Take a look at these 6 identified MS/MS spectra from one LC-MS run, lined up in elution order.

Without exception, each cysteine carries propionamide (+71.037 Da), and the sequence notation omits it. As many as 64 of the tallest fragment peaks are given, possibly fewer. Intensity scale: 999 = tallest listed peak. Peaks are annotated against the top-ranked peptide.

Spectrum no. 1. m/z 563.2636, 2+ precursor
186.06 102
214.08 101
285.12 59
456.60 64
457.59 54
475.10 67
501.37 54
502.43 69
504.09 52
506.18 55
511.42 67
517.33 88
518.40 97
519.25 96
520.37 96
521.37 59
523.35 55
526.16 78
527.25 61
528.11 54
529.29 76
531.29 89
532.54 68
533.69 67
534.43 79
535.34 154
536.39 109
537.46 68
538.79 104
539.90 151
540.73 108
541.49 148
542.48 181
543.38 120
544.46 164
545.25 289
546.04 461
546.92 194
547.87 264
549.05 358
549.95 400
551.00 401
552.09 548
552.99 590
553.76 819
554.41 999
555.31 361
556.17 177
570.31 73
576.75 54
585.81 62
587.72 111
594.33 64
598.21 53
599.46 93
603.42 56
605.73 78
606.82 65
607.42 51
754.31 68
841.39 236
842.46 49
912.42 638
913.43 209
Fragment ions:
ion	m/z
y7	607.42
y8	754.31
y9	841.39
y10	912.42
b2	214.08
b3	285.12
b5-H2O	501.37
a2	186.06
parent-H2O^2	554.41
y9 isotope	842.46
y10 isotope	913.43
Peptide: NVASM(ox)SGSASAK (prob. 0.99)
Calculated mass: 1124.5132 Da
Matched intensity: 23%
Measured neutral mass: 1124.513 Da
Residues whose order the peaks leave open: N1-V2, S6-K12

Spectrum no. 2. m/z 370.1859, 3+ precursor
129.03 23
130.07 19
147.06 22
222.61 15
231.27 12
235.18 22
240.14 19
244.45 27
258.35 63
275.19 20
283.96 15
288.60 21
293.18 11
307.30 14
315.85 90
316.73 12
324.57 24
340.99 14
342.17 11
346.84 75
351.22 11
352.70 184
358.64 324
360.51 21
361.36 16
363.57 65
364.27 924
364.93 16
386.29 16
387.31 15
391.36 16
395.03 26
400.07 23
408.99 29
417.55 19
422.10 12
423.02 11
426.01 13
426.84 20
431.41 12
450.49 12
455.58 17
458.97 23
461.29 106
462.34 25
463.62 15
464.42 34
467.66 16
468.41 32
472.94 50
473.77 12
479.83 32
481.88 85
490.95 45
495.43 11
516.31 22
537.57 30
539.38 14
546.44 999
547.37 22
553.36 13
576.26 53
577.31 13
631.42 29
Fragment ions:
ion	m/z
y1	147.06
y2	275.19
y3	461.29
y4	576.26
y4^2	288.60
y7^2	490.95
b5-H2O^2	315.85
b7^2 or y7-H2O^2	481.88
parent-H2O^3	364.27
y3 isotope	462.34
y4 isotope	577.31
Peptide: QKFEDWQK (prob. 0.99)
Calculated mass: 1107.5349 Da
Matched intensity: 35%
Measured neutral mass: 1107.536 Da
Residues whose order the peaks leave open: K2-E4

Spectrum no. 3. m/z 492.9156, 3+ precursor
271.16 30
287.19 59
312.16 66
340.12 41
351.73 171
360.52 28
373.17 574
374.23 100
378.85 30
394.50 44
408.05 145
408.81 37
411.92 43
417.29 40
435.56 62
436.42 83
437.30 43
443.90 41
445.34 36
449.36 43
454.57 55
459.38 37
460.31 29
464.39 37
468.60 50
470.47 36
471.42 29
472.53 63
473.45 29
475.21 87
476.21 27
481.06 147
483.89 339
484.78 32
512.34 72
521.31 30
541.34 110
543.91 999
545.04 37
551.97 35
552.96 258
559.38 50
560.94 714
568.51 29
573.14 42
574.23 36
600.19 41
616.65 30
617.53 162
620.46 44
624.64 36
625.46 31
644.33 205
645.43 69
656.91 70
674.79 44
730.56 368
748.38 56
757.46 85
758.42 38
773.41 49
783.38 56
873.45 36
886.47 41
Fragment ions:
ion	m/z
y3	373.17
y6	644.33
y7	757.46
y8	886.47
y10^2	560.94
y11^2	617.53
b10^2	552.96
b6-H2O^2	351.73
b10-H2O^2	543.91
y3 isotope	374.23
y6 isotope	645.43
y7 isotope	758.42
Peptide: QDIPHELGVDPEK (prob. 0.99)
Calculated mass: 1475.7256 Da
Matched intensity: 52%
Measured neutral mass: 1475.725 Da
Residues whose order the peaks leave open: Q1-D2, P4-H5, G8-D10, P11-K13

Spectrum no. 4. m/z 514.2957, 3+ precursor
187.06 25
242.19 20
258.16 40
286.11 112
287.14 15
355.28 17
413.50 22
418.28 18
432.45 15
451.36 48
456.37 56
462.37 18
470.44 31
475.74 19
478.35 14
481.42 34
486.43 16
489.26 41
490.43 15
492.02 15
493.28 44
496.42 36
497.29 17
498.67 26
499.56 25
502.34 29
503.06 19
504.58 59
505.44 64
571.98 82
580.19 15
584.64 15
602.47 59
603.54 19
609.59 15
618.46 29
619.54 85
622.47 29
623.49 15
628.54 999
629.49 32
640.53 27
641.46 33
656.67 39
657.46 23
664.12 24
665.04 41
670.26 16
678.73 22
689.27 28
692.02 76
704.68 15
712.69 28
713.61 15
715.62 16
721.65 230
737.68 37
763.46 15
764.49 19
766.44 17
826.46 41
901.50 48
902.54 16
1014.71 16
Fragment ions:
ion	m/z
y5	489.26
y6	618.46
y9	901.50
y9^2	451.36
y11^2	571.98
y12^2	628.54
y13^2	721.65
b2	286.11
b5	640.53
y12-H2O^2	619.54
b5-H2O	622.47
a2	258.16
y5 isotope	490.43
b5-H2O isotope	623.49
y9 isotope	902.54
Peptide: VWLKIPDAEAATVK (prob. 0.99)
Calculated mass: 1539.8661 Da
Matched intensity: 58%
Measured neutral mass: 1539.865 Da
Residues whose order the peaks leave open: K4-I5, P6-A8, A10-K14

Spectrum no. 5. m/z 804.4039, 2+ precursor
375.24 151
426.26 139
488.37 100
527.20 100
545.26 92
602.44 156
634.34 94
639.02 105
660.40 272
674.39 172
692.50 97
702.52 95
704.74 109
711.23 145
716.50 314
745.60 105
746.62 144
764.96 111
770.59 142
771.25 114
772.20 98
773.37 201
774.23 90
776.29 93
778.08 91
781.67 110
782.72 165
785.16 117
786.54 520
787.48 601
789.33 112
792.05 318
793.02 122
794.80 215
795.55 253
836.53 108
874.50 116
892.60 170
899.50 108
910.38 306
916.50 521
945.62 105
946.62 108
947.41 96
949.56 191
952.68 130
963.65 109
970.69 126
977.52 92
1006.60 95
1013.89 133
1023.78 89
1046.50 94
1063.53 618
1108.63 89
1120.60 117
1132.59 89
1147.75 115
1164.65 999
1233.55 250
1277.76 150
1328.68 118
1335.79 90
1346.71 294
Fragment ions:
ion	m/z
y3	375.24
y4	488.37
y5	602.44
y6	716.50
y7	787.48
y8	916.50
y9	1063.53
y10	1164.65
y11	1277.76
b6	545.26
b7	692.50
b9	892.60
b10	1006.60
b11	1120.60
b12	1233.55
b13	1346.71
y8-NH3	899.50
b5-H2O	426.26
b6-H2O	527.20
b7-H2O	674.39
b9-H2O	874.50
b13-H2O	1328.68
parent-H2O^2	795.55
Peptide: DAGSITFEANNLISR (prob. 0.99)
Calculated mass: 1606.7951 Da
Matched intensity: 50%
Measured neutral mass: 1606.793 Da
Residues whose order the peaks leave open: D1-S4, S14-R15

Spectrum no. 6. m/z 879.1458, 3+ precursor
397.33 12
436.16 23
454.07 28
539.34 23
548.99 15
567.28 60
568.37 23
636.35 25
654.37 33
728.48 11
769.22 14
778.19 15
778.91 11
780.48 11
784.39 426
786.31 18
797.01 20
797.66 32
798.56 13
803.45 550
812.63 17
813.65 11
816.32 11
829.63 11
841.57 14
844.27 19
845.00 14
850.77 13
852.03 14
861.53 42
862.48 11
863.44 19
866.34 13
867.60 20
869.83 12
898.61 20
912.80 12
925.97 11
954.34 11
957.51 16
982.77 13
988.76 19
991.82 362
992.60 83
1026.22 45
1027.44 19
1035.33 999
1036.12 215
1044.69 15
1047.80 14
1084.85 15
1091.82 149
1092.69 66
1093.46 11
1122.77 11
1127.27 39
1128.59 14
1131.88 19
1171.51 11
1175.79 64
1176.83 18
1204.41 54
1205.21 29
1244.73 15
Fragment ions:
ion	m/z
y17^2	991.82
y18^2	1035.33
y19^2	1091.82
y20^2	1127.27
y21^2	1175.79
y21^3	784.39
y22^2	1204.41
b5	454.07
b6	567.28
b7	654.37
y18-H2O^2	1026.22
b5-H2O	436.16
b7-H2O	636.35
a6	539.34
y22^3 or y14-H2O^2	803.45
b6 isotope	568.37
Peptide: DLGPAISPFNSFLHLQGLETLPLR (prob. 0.99)
Calculated mass: 2634.4170 Da
Matched intensity: 73%
Measured neutral mass: 2634.416 Da
Residues whose order the peaks leave open: D1-L2, P8-R24

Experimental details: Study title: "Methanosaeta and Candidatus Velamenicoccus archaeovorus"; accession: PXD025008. The sample: run type: fraction series; organism: Methanosaeta and Candidatus Velamenicoccus archaeovorus (enrichment culture); material: cells; medium: methanogenic medium with limonene as carbon source; fraction: gel slice 10. Digestion of the proteins employed trypsin. Fragmentation: CID; instrument: LTQ Orbitrap Velos. Fragments were measured at unit resolution, so match them within 0.5 m/z.